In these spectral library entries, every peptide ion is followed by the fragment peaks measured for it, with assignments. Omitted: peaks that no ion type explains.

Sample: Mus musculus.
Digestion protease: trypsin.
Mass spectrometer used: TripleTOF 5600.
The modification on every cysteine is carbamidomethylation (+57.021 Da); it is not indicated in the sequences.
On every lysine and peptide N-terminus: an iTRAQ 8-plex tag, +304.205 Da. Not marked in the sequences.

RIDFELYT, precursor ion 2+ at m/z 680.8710
136.076 846 imm(Y)
283.132 182 y2+
621.333 85 b7++
672.394 118 b3-NH3+
689.420 301 b3+
836.493 89 b4+
948.492 81 b5-NH3+
965.539 999 b5+
1078.625 783 b6+
How sure: 95%

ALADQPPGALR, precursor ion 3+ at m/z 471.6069
155.082 113 PG internal
158.095 89 y1-NH3+
175.117 373 y1+
187.070 85 AD internal
226.118 277 QP internal
288.202 150 y2+
348.249 112 a1+
376.246 999 b1+
416.266 161 y4+
461.346 83 a2+
489.332 418 b2+
496.287 140 y5-NH3+
513.313 666 y5+
560.364 218 b3+
610.357 436 y6+
675.393 192 b4+
721.392 275 y7-NH3+
803.440 97 b5+
How sure: 99%